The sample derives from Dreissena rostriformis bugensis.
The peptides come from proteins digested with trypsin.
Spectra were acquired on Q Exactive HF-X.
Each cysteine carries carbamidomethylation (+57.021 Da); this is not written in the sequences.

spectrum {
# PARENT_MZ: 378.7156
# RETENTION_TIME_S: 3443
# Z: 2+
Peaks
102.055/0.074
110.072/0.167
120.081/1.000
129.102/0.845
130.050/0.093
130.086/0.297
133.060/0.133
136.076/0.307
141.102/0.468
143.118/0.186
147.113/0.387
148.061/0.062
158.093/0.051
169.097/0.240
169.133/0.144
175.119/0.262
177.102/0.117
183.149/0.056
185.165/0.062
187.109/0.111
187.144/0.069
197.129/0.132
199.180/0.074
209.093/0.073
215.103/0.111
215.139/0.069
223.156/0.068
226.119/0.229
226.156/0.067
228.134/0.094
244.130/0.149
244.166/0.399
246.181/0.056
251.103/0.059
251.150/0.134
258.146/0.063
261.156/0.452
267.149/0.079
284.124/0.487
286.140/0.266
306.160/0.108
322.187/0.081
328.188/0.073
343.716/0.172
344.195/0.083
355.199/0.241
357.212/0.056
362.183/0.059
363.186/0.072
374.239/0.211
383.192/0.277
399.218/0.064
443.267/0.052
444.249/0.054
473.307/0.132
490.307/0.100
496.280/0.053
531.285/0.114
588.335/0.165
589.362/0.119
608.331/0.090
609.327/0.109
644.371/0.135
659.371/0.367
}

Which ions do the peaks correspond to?
129.102 y1-H2O, 130.086 y1-NH3, 141.102 a2, 147.113 y1, 169.097 b2, 244.130 y2-NH3, 261.156 y2, 284.124 b3, 286.140 int ADV, 328.188 int DVL, 355.199 a4, 357.212 y3-NH3, 374.239 y3, 383.192 b4, 473.307 y4, 496.280 b5, 588.335 y5, 659.371 y6

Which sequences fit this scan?
PADVLNK
Certainty: secure, 99%

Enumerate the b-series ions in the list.
b2, b3, b4 and b5.

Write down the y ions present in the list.
y1, y2, y3, y4, y5 and y6.

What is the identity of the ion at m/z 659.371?
The ion y6 gives the peak at m/z 659.371; it corresponds to the last 6 residues (ADVLNK), charge 1+.